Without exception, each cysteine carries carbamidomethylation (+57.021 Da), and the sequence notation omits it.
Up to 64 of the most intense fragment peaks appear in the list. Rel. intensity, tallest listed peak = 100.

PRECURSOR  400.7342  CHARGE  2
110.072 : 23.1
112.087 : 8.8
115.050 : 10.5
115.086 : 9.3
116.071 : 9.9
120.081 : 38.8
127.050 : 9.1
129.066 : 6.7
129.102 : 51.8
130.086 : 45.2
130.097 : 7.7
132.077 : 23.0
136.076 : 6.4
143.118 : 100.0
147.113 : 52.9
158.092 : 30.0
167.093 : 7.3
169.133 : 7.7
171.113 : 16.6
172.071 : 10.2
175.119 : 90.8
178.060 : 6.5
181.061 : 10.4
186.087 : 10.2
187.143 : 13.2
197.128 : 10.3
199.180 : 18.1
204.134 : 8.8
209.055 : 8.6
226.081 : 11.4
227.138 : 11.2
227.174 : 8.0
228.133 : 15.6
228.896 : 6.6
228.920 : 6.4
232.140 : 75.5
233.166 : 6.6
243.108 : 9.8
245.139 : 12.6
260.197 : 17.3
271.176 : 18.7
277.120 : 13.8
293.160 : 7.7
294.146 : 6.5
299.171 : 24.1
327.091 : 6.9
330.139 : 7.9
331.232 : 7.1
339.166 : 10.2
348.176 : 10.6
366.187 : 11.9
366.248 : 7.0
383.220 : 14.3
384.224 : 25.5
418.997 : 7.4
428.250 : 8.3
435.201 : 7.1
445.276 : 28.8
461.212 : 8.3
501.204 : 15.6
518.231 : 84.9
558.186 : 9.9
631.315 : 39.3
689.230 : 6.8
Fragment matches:
129.102  y1-H2O
130.086  y1-NH3
147.113  y1
226.081  b2-NH3
243.108  b2
260.197  y2
331.232  y3
339.166  b3-NH3
428.250  y4-NH3
445.276  y4
Sequence: NQINALK (very high)
Mods: none
Cleavages seen: 5 of 6
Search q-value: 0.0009
Source protein: Short stop, isoform H (shot, A1Z9J3)
Residues: 4981-4987
Measured neutral mass: 799.454 Da
Order taken from the database: N1-Q2

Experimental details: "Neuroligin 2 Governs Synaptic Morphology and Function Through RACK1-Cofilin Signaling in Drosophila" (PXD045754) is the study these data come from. The specimen is from Drosophila melanogaster. Experimental condition: extract: affinity pull-down. Peptides were generated by digestion with trypsin. Mass spectrometer Q Exactive, fragmentation HCD.